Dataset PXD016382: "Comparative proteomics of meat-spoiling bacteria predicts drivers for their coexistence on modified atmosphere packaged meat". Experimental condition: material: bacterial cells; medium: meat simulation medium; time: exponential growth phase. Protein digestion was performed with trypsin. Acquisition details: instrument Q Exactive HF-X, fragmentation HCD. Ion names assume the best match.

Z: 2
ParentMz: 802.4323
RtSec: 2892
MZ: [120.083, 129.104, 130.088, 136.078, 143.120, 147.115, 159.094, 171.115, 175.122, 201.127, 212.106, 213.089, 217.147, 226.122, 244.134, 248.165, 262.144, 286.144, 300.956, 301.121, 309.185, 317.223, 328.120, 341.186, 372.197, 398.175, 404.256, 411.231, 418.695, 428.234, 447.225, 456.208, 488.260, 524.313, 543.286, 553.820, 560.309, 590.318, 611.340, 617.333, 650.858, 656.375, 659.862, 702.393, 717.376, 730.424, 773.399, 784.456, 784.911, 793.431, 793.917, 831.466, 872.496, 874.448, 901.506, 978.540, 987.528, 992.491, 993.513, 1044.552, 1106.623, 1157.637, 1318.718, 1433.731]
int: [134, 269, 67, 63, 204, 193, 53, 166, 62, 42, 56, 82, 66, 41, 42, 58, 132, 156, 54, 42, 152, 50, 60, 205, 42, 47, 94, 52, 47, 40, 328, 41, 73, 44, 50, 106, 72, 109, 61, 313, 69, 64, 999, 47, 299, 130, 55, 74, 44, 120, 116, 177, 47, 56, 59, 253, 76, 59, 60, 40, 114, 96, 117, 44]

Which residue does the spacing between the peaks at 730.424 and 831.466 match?
The observed gap, 101.042, agrees with the residue mass of threonine (T), 101.048.

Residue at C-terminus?
Lysine, symbol K.

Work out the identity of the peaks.
147.115,y1 +K
262.144,y2 +D
447.225,y4 +GQ
560.309,y5 +I
617.333,y6 +G
730.424,y7 +I
831.466,y8 +T
978.540,y9 +F
1106.623,y10 +K
553.820,y10++
611.340,y11++ +D
1318.718,y12 +P
659.862,y12++
1433.731,y13 +D
717.376,y13++
171.115,b2 +GI
286.144,b3 +D
773.399,b7
874.448,b8 +T
987.528,b9 +I
1044.552,b10 +G
1157.637,b11 +I
129.104,y1-H2O
130.088,y1-NH3
244.134,y2-H2O
372.197,y3-H2O
543.286,y5-NH3
650.858,y12-H2O++
143.120,a2
793.431,precursor-H2O++
793.917,precursor-NH3++
213.089,internal-DP
301.121,internal-GQD
328.120,internal-DPD
341.186,internal-PDK
488.260,internal-PDKF
702.393,internal-PDKFTI
120.083,Imm-F

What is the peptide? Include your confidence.
GIDPDKFTIGIGQDK
Probability: 99%

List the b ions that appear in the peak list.
b2, b3, b7, b8, b9, b10 and b11.

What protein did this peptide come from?
Hydroxymethylglutaryl-CoA synthase (CKN69_05820, A0A2R8A2H4, Carnobacterium divergens), residues 27 to 41; the same sequence is also encoded elsewhere (other genes: 1).

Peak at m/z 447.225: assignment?
Identity of m/z 447.225: y4 - the last 4 residues (GQDK), charge 1+.

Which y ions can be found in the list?
y1, y2, y4, y5, y6, y7, y8, y9, y10, y11, y12 and y13.